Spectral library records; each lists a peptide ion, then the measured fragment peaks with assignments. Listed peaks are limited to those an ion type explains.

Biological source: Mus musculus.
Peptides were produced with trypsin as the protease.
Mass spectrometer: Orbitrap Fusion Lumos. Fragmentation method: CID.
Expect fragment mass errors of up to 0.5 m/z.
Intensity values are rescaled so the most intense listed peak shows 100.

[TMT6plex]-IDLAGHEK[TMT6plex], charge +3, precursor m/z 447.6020
#1 505.3:100 = y2
#2 321.8:70 = b4 2+
#3 376.2:70 = y1
#4 699.4:70 = y4 or b5
#5 458.2:48 = b2
#6 418.8:44 = b6 2+
#7 350.3:41 = y4 2+ or b5 2+
#8 483.4:35 = b7 2+
#9 642.3:26 = y3 or b4
#10 506.3:15 = y2 13C
#11 571.3:14 = b3
#12 385.8:13 = y5 2+
#13 433.2:9 = y6-H2O 2+
#14 377.2:8 = y1 13C
#15 487.2:8 = y2-H2O
#16 459.2:6 = b2 13C
#17 572.4:3 = b3 13C
#18 499.8:3 = y7 2+
P(correct): 0.99